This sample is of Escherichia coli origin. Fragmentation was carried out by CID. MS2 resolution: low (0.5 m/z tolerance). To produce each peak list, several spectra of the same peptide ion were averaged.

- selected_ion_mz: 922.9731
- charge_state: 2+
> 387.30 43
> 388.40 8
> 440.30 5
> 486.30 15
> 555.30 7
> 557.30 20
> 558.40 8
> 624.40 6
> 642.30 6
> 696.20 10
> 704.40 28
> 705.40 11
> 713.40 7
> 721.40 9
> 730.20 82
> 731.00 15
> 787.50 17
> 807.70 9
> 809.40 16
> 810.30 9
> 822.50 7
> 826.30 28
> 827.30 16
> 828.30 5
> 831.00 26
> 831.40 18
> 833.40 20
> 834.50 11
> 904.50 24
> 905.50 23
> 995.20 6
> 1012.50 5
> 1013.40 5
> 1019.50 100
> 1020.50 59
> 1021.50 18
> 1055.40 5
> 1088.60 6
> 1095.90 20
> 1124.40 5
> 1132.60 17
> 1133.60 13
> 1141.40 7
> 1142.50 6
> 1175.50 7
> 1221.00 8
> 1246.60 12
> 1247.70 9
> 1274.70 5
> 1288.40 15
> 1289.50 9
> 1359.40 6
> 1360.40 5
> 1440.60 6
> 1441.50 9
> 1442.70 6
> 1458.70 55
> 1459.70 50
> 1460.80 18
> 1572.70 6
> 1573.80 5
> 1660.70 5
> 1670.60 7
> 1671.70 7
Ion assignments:
y3	387.30
y4	486.30
y5	557.30
y6	704.40
y7	833.40
y8	904.50
y9	1019.50
y10	1132.60
y11	1246.60
y13	1458.70
y13^2+	730.20
y14^2+	787.50
y15	1660.70
y15^2+	831.00
b7	713.40
b8	826.30
b10	1012.50
b11	1141.40
b12	1288.40
b7-NH3	696.20
b8-NH3	809.40
b11-NH3	1124.40
b14-H2O	1440.60
y3 M+1	388.40
y5 M+1	558.40
y6 M+1	705.40
b8-NH3 M+1	810.30
b8 M+1	827.30
y7 M+1	834.50
y9 M+1	1020.50
y10 M+1	1133.60
b11 M+1	1142.50
y11 M+1	1247.70
b12 M+1	1289.50
y13 M+1	1459.70
Top hit: AISDPDNIDAEFAVLVR
Confidence in the match: 0.99
Not ruled out: none
Mods: none; Intensity explained: 75%; Bond coverage: 12 of 16; Order not fixed by the main ion series: A1-I2, P5-D6, L15-R17